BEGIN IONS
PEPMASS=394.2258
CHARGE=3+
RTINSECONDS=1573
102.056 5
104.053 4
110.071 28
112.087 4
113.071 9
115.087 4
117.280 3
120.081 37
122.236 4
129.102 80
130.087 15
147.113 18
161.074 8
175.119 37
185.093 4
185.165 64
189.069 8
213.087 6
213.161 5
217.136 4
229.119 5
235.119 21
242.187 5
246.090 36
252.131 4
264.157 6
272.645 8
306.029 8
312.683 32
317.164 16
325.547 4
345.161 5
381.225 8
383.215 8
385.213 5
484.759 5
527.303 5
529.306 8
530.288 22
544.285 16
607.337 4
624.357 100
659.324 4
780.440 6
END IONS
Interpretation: VIGMGVPHSKR (prob. 0.99)
PTMs: none
Elemental formula: C51H89N17O13S
Calculated mass: 1179.6546 Da
Mass error: +0.8 ppm
Intensity explained: 57%
Protein: Mitochondrial outer membrane protein SLC25A46 (SLC25A46, Q96AG3)
Residues: 247-257
Precursor neutral mass: 1179.656 Da
Order not fixed by the main ion series: V1-I2, G3-M4, G5-V6, H8-K10
Identified fragments:
M immonium 104.053
H immonium 110.071
R-NH3 immonium 112.087
int. GM-CO 161.074
y1+ 175.119
a2+ 185.165
int. GM 189.069
b2+ 213.161
int. PH 235.119
a3+ 242.187
int. GMG 246.090
y4++ 264.157
y5++ 312.683
int. GMGV 345.161
b4-H2O+ 383.215
y9++ 484.759
y4+ 527.303
y5-NH3+ 607.337
y5+ 624.357
y7+ 780.440

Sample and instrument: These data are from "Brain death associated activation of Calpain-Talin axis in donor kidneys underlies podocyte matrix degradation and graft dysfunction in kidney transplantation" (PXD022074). Source organism: Homo sapiens. Experimental condition: run type: fraction series; material: kidney cortex biopsy, pooled; fraction: gel slice 15. Digested with trypsin. Run on Q Exactive HF.